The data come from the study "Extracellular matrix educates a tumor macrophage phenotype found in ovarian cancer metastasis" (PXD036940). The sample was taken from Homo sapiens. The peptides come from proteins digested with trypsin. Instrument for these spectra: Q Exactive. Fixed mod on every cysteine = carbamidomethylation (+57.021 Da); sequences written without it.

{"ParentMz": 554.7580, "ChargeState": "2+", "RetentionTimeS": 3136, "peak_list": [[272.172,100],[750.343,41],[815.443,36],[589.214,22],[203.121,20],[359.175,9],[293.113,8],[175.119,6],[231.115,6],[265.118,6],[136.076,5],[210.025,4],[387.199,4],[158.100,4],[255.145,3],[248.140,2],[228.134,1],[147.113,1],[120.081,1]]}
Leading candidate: MVQFTDDPR (prob. 99%)
Molecular formula: C47H73N13O16S
Precursor mass error: -0.4 ppm
Explained intensity: 69%
Protein match: Collagen alpha-1(XIV) chain (COL14A1, Q05707)
Residues: 1074-1082
Peptide ends: one end was not made by the enzyme
Order not fixed by the main ion series: M1-V2, F4-D6
Marked peaks:
120.081	imm. F
175.119	y1
203.121	a2
228.134	int VQ
231.115	b2
255.145	y2-17
272.172	y2
359.175	b3
387.199	y3
750.343	y6